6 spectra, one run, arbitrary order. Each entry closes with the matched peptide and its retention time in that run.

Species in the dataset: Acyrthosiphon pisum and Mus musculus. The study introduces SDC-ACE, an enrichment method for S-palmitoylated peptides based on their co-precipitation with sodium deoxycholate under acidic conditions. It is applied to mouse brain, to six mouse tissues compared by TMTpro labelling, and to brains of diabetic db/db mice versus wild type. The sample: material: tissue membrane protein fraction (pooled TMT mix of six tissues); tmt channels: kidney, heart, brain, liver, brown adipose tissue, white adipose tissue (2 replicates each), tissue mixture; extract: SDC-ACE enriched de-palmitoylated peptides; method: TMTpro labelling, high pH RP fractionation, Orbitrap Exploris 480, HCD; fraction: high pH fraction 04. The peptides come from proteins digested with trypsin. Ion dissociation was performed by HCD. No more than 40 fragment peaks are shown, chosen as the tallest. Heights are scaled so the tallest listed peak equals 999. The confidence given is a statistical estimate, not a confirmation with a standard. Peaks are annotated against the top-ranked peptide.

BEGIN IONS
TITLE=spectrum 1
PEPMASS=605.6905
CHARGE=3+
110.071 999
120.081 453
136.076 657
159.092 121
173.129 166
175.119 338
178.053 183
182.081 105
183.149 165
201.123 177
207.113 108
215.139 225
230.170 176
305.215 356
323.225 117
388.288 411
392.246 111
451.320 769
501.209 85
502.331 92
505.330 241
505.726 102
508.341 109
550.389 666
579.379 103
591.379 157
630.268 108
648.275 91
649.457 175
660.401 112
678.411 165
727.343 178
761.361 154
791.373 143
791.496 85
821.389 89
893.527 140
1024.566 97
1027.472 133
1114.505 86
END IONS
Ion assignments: 451.320 y1; 550.389 y2; 305.215 intact tag; 649.457 y3; 678.411 b4; 591.379 b3; 893.527 y5; 660.401 b4-H2O; 1024.566 y6; 791.496 b5
Putative IDs:
* GTK[+304.2071]SLMDEVVK[+304.2071] (very strong, 99%)
tR = 65.9 min

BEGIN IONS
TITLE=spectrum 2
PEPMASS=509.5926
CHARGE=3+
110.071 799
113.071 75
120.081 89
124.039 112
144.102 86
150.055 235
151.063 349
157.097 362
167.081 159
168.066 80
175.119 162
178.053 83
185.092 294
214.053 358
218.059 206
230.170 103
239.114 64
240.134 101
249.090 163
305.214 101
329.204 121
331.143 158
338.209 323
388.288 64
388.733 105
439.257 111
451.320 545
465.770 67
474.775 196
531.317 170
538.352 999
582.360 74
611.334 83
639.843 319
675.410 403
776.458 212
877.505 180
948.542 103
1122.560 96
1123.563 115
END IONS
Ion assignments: 538.352 y2; 110.071 imm(H); 451.320 y1; 675.410 y3; 338.209 y3++; 639.843 y9++; 185.092 b2-CH4SO; 776.458 y4; 218.059 internal GC[+57.0215]; 474.775 y6++; 877.505 y5; 531.317 y7++; 249.090 b2; 331.143 internal GC[+57.0215]L; 329.204 y3-H2O++; 439.257 y5++; 388.733 y4++; 948.542 y6; 305.214 intact tag; 611.334 y8++; 465.770 y6-H2O++; 239.114 internal TH
Putative IDs:
* TM[+15.9949]GC[+57.0215]LATTHSK[+304.2071] (very strong, 99%)
tR = 32.4 min

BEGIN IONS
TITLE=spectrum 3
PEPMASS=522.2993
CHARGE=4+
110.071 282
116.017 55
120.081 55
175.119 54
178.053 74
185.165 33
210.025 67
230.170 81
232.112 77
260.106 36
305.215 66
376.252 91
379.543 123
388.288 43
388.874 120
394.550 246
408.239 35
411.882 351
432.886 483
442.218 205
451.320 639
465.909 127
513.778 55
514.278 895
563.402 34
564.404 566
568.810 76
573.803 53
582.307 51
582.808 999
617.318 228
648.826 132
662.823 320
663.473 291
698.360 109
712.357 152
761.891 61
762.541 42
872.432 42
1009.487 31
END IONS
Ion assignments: 582.808 b8++; 514.278 b7++; 451.320 y1; 564.404 y2; 662.823 b9++; 663.473 y3; 110.071 imm(H); 442.218 b9+++; 712.357 b10++; 388.874 b8+++; 376.252 b1; 232.112 internal C[+57.0215]V-CO; 305.215 intact tag; 761.891 b11++; 573.803 b8-H2O++; 762.541 y4; 260.106 internal C[+57.0215]V; 408.239 b5++
Putative IDs:
* [+304.2071]-APGERPDHC[+57.0215]VVIK[+304.2071] (very strong, 99%)
tR = 50.9 min

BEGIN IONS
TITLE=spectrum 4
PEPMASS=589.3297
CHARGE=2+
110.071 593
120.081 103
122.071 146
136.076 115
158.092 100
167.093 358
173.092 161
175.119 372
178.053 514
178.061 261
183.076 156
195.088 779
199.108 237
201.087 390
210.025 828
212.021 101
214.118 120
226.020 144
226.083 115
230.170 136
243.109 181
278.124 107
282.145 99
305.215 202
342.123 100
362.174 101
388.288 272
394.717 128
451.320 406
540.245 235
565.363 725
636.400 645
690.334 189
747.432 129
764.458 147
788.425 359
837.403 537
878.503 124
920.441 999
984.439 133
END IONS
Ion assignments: 565.363 y2; 636.400 y3; 451.320 y1; 201.087 b2; 305.215 intact tag; 173.092 a2; 183.076 b2-H2O; 764.458 y4; 747.432 y4-NH3; 878.503 y5; 282.145 b3-H2O
Putative IDs:
* EAVNQANK[+304.2071] (very strong, 99%)
tR = 28.7 min

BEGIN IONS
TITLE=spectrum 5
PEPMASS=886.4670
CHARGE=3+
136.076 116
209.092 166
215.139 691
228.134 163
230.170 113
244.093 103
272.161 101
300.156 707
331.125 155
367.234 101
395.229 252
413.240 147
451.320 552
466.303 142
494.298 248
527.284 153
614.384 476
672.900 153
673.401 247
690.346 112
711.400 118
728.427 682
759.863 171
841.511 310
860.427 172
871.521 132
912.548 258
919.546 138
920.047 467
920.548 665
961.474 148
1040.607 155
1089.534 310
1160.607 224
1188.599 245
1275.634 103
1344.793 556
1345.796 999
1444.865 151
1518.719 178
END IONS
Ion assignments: 728.427 y3; 451.320 y1; 614.384 y2; 1089.534 b9; 841.511 y4; 912.548 y5; 1188.599 b10; 1160.607 a10; 1518.719 b13; 860.427 b7; 759.863 b13++; 331.125 internal SNE; 1040.607 y6; 961.474 b8; 711.400 y3-NH3; 136.076 imm(Y); 1275.634 b11
Putative IDs:
* ETSRLSWTQVSNEVQALNYK[+304.2071] (very strong, 99%)
tR = 80.1 min

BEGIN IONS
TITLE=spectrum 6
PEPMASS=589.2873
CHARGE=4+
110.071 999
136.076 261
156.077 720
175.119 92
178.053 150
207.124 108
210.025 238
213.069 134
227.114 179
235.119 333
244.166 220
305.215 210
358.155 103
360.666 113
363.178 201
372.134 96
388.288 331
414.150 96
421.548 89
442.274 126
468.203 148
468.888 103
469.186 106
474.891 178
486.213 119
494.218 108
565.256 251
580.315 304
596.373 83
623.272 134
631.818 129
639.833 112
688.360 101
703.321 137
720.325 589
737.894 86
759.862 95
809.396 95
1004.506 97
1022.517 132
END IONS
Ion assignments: 110.071 imm(H); 156.077 y1; 720.325 y6; 235.119 internal PH; 136.076 imm(Y); 565.256 internal PHQMA; 305.215 intact tag; 363.178 internal PHQ; 227.114 y2; 474.891 b9+++; 468.203 y4-H2O; 703.321 b9-NH3++; 623.272 y5; 486.213 y4; 360.666 y6++; 207.124 internal PH-CO; 494.218 internal PHQM; 469.186 y4-NH3; 358.155 y3; 414.150 b7++; 372.134 b3; 809.396 b11-NH3++; 759.862 b10-NH3++; 596.373 internal YK[+304.2071]
Putative IDs:
* C[+57.0215]PNC[+57.0215]GTHYK[+304.2071]LVPHQMAH (very strong, 99%)
tR = 43.2 min